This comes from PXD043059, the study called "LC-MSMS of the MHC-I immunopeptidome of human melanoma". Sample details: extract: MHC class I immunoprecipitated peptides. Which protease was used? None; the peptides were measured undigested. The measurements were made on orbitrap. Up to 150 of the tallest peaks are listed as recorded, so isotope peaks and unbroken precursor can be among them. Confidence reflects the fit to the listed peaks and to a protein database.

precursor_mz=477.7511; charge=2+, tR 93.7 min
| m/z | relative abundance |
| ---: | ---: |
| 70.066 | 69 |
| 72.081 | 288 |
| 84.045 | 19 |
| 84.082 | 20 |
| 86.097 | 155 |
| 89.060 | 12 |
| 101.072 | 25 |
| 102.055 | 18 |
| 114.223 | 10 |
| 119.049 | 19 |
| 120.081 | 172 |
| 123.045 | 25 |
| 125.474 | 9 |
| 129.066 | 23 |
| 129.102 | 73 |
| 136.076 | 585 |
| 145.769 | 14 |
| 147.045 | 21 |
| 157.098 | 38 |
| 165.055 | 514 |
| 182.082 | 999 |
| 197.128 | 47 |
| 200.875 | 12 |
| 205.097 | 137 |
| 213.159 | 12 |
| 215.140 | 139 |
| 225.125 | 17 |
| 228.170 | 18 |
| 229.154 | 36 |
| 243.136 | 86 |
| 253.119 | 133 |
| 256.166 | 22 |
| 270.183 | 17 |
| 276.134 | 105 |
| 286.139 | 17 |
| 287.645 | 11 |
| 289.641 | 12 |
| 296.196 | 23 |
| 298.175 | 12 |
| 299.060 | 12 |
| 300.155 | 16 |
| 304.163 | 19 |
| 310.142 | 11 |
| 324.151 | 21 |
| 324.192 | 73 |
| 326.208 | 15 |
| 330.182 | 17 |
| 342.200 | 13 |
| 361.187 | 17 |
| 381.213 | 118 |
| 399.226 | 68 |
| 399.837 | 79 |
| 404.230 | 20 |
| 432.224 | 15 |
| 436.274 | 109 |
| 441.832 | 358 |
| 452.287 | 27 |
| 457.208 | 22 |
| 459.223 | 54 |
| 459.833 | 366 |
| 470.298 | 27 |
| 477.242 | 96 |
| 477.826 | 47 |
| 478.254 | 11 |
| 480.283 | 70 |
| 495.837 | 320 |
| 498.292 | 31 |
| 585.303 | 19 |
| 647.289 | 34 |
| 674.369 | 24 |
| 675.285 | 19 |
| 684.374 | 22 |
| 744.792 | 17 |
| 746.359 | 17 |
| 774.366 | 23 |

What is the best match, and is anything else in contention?
ELVGVFGAY
Assignment confidence: very strong

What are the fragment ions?
182.08 y1; 253.12 y2; 310.14 y3; 457.21 y4; 243.14 b2; 342.20 b3; 399.23 b4; 498.29 b5; 225.13 b2-H2O; 324.19 b3-H2O; 381.21 b4-H2O; 480.28 b5-H2O; 684.37 b7-H2O; 102.06 a1; 215.14 a2; 470.30 a5; 101.07 GA-CO internal; 129.07 GA internal; 129.10 VG-CO internal; 157.10 VG internal; 205.10 FG internal; 213.16 LV internal; 256.17 VGV internal; 270.18 LVG internal; 276.13 FGA internal; 361.19 GVFG internal; 72.08 imm(V); 84.05 imm(E-H2O); 86.10 imm(L/I); 120.08 imm(F); 136.08 imm(Y)

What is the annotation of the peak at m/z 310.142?
The annotation at m/z 310.142 is y3, which stands for the last 3 residues (GAY), charge 1+.